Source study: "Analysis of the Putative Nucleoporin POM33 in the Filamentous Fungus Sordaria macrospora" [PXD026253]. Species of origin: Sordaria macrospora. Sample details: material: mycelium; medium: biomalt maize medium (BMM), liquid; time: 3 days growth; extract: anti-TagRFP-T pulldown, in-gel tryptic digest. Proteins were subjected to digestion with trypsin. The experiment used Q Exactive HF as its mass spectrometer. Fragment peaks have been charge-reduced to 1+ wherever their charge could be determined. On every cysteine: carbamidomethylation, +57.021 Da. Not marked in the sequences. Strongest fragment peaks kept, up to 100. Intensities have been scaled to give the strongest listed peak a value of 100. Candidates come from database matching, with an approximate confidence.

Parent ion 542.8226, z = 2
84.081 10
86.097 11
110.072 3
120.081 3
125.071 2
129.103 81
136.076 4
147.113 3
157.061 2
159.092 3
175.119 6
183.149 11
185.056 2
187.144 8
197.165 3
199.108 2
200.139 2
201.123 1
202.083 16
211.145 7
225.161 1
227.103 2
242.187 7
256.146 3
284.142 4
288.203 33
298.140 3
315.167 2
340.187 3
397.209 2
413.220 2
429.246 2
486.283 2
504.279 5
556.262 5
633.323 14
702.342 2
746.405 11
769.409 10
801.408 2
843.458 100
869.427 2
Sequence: LKPLETDLR
Probability correct: 0.99
Alternative assignments: nothing close
Molecular formula: C48H85N13O15
Precursor mass error: +1.7 ppm
Matched intensity: 57%
Protein: GOLD domain-containing protein (SMACR_04031, A0A8S8ZSP5)
Position in protein: 142-150
Observed mass: 1083.631 Da
Order not shown by the fragments: T6-D7
Matched peaks: 84.081 is immonium K-17 | 86.097 is immonium L/I | 175.119 is y1 | 183.149 is internal PL-28 | 211.145 is internal PL | 225.161 is b2-17 | 242.187 is b2 | 288.203 is y2 | 340.187 is internal PLE | 486.283 is y8^2+ | 504.279 is y4 | 556.262 is internal PLETD | 633.323 is y5 | 746.405 is y6 | 843.458 is y7